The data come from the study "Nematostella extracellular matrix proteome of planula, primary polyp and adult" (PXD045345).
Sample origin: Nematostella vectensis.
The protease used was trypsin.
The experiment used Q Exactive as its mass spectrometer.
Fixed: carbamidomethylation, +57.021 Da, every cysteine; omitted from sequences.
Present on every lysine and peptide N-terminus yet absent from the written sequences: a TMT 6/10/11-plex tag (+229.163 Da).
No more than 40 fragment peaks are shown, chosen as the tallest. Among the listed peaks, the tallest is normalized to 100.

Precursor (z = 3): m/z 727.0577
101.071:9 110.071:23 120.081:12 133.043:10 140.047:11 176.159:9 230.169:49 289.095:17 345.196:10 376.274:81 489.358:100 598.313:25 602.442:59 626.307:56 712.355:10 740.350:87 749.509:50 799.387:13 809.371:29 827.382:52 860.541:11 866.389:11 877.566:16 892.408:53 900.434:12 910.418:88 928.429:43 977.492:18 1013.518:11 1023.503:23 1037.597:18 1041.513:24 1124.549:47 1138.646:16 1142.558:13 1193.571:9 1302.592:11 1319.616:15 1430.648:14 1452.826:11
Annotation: 376.274 -> y1 +K, 489.358 -> y2 +L, 602.442 -> y3 +I, 749.509 -> y4 +F, 877.566 -> y5 +Q, 1037.597 -> y6 +C, 1138.646 -> y7 +T, 345.196 -> b1 +D, 626.307 -> b4 +SGH, 740.350 -> b5 +N, 827.382 -> b6 +S, 928.429 -> b7 +T, 1041.513 -> b8 +L, 1142.558 -> b9 +T, 1302.592 -> b10 +C, 1430.648 -> b11 +Q, 860.541 -> y5-17, 809.371 -> b6-18, 910.418 -> b7-18, 1023.503 -> b8-18, 1124.549 -> b9-18, 598.313 -> a4, 712.355 -> a5, 799.387 -> a6, 900.434 -> a7, 1013.518 -> a8, 289.095 -> internal CQ, 101.071 -> imm. Q, 110.071 -> imm. H, 120.081 -> imm. F, 133.043 -> imm. C(cam), 230.169 -> intact tag
Candidate: DSGHNSTLTCQFILK
Confidence in the match: 99%
Alternatives: n/a
Precursor error: +0.2 ppm
Protein: Uncharacterized protein (NEMVEDRAFT_v1g247335, A7STM9)
Taxon: Nematostella vectensis
Stretches of unproven order: S2-H4